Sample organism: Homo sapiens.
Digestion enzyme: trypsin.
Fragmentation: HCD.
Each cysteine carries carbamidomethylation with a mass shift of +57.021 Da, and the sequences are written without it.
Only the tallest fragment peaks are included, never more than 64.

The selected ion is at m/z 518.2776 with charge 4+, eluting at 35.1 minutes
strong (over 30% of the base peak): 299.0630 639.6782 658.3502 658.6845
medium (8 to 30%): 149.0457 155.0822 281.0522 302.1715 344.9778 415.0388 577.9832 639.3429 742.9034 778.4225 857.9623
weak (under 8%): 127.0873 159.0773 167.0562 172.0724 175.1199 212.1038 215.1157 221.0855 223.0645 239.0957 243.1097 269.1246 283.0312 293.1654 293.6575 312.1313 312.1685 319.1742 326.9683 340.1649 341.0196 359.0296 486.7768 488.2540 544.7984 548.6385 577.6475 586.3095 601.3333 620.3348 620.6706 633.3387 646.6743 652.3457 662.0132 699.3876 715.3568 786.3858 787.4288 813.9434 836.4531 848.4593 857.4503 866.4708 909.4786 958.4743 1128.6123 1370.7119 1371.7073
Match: PGGGASAASGRLLTAAEQRGSR, near certain, 99%
Molecular formula: C83H144N32O30
Theoretical neutral mass: 2069.0726 Da
Mass error: +4.2 ppm
Backbone bonds with an ion: 12 of 21
Species: Homo sapiens
What each peak is: {"175.12": "y1", "319.17": "y3", "302.17": "y5^2+", "488.25": "y9^2+", "544.80": "y10^2+", "601.33": "y11^2+", "548.64": "y16^3+", "577.65": "y17^3+", "620.33": "y19^3+", "639.34": "y20^3+", "658.35": "y21^3+", "155.08": "b2", "212.10": "b3", "269.12": "b4", "340.16": "b5", "586.31": "y5-NH3", "293.17": "y5-H2O^2+", "293.66": "y5-NH3^2+", "715.36": "y6-NH3", "786.39": "y7-NH3", "958.47": "y9-NH3", "699.39": "y13-NH3^2+", "742.90": "y14-NH3^2+", "778.42": "y15-NH3^2+", "813.94": "y16-NH3^2+", "857.45": "y17-NH3^2+", "127.09": "a2", "312.17": "a5", "172.07": "internal-GGG", "243.11": "internal-GGGA", "577.98": "y17^3+ isotope", "620.67": "y19^3+ isotope", "639.68": "y20^3+ isotope", "658.68": "y21^3+ isotope"}